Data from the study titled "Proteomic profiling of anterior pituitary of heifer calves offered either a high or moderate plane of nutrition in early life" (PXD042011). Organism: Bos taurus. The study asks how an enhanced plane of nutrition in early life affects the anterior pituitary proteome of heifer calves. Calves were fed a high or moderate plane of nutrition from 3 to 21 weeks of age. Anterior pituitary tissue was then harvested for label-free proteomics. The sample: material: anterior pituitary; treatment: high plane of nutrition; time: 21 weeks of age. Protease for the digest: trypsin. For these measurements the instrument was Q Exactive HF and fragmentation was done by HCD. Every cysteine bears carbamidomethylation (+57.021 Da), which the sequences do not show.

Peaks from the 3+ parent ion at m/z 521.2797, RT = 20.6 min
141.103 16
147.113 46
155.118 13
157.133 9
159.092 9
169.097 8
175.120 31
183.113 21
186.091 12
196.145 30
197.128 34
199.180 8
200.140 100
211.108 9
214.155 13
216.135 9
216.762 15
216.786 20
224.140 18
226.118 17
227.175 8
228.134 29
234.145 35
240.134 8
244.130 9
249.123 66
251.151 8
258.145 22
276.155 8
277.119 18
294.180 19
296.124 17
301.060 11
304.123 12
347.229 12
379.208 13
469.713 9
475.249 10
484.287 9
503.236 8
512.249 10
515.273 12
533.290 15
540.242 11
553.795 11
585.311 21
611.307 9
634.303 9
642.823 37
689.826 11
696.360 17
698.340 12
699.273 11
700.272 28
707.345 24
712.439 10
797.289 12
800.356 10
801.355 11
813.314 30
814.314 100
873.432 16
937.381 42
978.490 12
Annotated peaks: y1 (147.113); a2 (214.155); b2-H2O (224.140); y2-H2O (258.145); y2 (276.155); b9²⁺ (515.273); y5 (533.290); y10²⁺ (553.795); y11²⁺ (611.307); y6 (696.360); y9 (978.490)
Candidate sequences:
- QLVDKGPQYGTVEK: near certain, 99%
Modifications: none
Calculated mass: 1560.8148 Da
Protein: Protein kinase C and casein kinase substrate in neurons 2 (PACSIN2, Q1RMR9)
Position in protein: 68-81
Order not shown by the fragments: Q1-V3, G6-Q8, G10-V12